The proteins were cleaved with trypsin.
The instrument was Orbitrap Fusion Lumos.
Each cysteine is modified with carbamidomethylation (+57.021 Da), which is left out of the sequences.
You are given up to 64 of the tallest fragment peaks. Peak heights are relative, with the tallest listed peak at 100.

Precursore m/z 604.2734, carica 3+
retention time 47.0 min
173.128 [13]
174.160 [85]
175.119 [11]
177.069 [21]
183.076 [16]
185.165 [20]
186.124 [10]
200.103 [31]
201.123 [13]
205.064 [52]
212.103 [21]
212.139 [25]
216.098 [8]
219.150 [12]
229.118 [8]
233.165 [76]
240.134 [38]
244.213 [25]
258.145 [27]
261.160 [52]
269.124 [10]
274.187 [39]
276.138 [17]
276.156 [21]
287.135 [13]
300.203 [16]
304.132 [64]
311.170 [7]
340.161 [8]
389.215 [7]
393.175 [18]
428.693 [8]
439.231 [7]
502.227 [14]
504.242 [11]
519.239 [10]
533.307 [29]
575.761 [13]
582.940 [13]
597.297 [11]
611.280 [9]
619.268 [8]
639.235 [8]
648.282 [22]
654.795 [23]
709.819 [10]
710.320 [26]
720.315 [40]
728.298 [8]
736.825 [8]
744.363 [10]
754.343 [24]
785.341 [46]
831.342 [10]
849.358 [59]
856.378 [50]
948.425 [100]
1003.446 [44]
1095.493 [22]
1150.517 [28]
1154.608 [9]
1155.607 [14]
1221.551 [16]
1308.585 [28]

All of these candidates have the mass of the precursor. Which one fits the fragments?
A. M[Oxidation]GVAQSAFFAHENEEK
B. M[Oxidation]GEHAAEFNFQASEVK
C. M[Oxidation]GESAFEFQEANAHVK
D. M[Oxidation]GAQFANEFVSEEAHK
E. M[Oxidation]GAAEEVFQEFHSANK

Option A. b and y ions that find a matching peak: 18 for A, 1 for B, 2 for C, 1 for D and 2 for E.

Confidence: 0.99
Annotation:
y2: 276.156
y4: 519.239
y5: 648.282
y6: 785.341
y6^2: 393.175
y7: 856.378
y7^2: 428.693
y8: 1003.446
y8^2: 502.227
y9: 1150.517
y9^2: 575.761
y10: 1221.551
y10^2: 611.280
y11: 1308.585
y11^2: 654.795
y13^2: 754.343
b2: 205.064
b3: 304.132
y2-H2O: 258.145
y12-H2O^2: 709.819
b3-CH4SO: 240.134
b4-CH4SO: 311.170
b5-CH4SO: 439.231
b7-CH4SO: 597.297
b8-CH4SO: 744.363
a2: 177.069
a3: 276.138
prec-CH4SO^3: 582.940
int. AQS-H2O: 269.124
int. AQS: 287.135
Probable co-eluting peptide: IFVETDDDVR, 2+, precursor 604.79. Ions: y1 175.119, b2 261.160, y2 274.187, y3 389.215, y4 504.242, y5 619.268, y6 720.315, y7 849.358, y8 948.425, y9 1095.493